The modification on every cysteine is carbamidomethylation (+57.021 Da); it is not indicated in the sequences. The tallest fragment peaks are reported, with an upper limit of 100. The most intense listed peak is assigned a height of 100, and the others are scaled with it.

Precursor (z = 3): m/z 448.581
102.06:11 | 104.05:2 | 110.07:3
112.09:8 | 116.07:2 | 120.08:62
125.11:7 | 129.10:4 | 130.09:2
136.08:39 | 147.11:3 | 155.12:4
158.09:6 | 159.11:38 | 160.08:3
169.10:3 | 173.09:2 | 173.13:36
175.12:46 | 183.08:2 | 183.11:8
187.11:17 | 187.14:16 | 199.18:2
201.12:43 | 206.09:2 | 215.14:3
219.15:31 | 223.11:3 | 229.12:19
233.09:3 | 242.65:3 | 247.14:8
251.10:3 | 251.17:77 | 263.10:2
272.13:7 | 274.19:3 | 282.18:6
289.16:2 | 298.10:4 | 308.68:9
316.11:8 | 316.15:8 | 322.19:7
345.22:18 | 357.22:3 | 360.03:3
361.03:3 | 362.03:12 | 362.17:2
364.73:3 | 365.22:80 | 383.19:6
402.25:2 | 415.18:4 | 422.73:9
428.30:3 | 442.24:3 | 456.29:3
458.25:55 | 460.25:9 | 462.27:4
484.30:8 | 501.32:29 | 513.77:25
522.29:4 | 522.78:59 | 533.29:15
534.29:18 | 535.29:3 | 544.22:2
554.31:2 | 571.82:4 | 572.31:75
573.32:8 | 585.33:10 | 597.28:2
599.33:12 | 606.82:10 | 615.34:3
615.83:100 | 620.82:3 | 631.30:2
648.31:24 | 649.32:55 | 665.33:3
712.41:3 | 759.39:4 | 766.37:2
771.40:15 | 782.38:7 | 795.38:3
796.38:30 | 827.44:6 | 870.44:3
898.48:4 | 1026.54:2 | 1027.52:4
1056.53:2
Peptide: LSVEADIN(deam)GLRR
Probability correct: 99%
Chemical formula: C56H98N18O20 | Calculated mass: 1342.7205 Da | Cleavages seen: 9 of 11 | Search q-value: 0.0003 | Species: Homo sapiens | Neutral mass: 1342.721 Da
Explained peaks:
| m/z | ion |
|---|---|
| 175.12 | y1 +R |
| 501.32 | y4 +GLR |
| 251.17 | y4(2+) |
| 308.68 | y5(2+) +N(deam) |
| 365.22 | y6(2+) +I |
| 422.73 | y7(2+) +D |
| 458.25 | y8(2+) +A |
| 522.78 | y9(2+) +E |
| 572.31 | y10(2+) +V |
| 615.83 | y11(2+) +S |
| 201.12 | b2 +LS |
| 158.09 | y1-17 |
| 484.30 | y4-17 |
| 242.65 | y4-17(2+) |
| 599.33 | y5-17 |
| 712.41 | y6-17 |
| 827.44 | y7-17 |
| 1026.54 | y9-18 |
| 1027.52 | y9-17 |
| 513.77 | y9-18(2+) |
| 606.82 | y11-18(2+) |
| 183.11 | b2-18 |
| 282.18 | b3-18 |
| 597.28 | b6-18 |
| 173.13 | a2 |
| 159.11 | int. SV-28 |
| 169.10 | int. SV-18 |
| 187.11 | int. SV |
| 229.12 | int. VE |
| 298.10 | int. EAD-18 |
| 316.11 | int. EAD |
| 316.15 | int. SVE |
| 415.18 | int. VEAD |
| 442.24 | int. N(deam)GLR |
| 102.06 | imm E |
| 112.09 | imm R-17 |

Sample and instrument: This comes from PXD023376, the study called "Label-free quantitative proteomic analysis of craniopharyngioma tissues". Taxon: Homo sapiens. Sample details: material: tumor tissue; clinical group: adamantinomatous craniopharyngioma. Digestion protease: trypsin. MS instrument: Q Exactive Plus | fragmentation: HCD.